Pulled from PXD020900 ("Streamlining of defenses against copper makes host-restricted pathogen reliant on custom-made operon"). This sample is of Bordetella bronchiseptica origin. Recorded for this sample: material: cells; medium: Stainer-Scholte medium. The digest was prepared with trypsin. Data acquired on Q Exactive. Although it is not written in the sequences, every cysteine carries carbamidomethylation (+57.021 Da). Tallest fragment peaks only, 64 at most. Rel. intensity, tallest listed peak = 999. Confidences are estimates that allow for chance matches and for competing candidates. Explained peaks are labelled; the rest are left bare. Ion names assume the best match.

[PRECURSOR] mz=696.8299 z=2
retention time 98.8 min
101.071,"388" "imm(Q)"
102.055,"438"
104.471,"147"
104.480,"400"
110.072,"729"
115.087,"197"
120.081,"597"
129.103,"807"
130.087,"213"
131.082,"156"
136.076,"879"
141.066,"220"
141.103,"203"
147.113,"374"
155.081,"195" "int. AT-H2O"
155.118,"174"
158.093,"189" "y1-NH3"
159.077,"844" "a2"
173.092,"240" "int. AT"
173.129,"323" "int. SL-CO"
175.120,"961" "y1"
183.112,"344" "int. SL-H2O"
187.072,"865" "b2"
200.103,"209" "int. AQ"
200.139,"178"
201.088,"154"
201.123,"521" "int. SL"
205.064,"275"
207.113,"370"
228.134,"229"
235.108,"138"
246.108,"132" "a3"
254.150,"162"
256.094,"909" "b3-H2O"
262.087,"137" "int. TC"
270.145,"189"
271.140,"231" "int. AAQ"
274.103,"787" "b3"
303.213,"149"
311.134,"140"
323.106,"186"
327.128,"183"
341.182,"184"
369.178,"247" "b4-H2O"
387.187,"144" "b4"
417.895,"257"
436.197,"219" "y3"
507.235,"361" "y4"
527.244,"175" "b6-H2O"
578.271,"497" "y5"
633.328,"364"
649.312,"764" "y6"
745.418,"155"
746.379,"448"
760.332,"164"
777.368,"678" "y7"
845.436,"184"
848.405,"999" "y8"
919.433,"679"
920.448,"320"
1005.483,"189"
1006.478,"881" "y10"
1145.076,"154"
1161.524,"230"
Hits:
1. DASLSAAQAAATCR | 99%
PTMs: only the fixed ones | Molecular formula: C54H93N19O22S | Calculated monoisotopic mass: 1391.6463 Da | Error: -0.8 ppm | Intensity explained: 52% | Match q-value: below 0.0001 | Protein match: Diguanylate cyclase DosC (L490_1752, A0ABR4RD76) | Order not shown by the fragments: D1-A2, S5-A6, T12-C13